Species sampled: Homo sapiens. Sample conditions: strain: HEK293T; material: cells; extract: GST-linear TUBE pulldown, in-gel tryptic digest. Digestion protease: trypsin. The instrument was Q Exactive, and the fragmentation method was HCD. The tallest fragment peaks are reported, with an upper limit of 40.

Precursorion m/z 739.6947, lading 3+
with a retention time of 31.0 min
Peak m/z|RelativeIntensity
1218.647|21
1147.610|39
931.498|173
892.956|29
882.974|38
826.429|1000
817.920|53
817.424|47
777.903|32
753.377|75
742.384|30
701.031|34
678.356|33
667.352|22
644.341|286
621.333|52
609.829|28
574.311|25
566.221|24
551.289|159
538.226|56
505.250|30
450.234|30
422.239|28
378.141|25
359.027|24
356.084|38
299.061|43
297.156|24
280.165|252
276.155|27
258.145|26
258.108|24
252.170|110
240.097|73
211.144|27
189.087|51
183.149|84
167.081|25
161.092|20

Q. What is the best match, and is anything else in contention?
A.
1. TSS(ph)PIPAQHAPRPYASSLEK, probability 0.95

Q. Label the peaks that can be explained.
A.
276.155,y2
1147.610,y10
574.311,y10^2
1218.647,y11
609.829,y11^2
678.356,y12^2
742.384,y13^2
777.903,y14^2
826.429,y15^2
882.974,y16^2
931.498,y17^2
621.333,y17^3
189.087,b2
356.084,b3
566.221,b5
258.145,y2-18
817.424,y15-18^2
817.920,y15-17^2
258.108,b3-98
161.092,a2
538.226,a5
183.149,int(PI-28)
211.144,int(PI)
297.156,int(PAQ)
378.141,int(S(ph)PI)
505.250,int(PAQHA)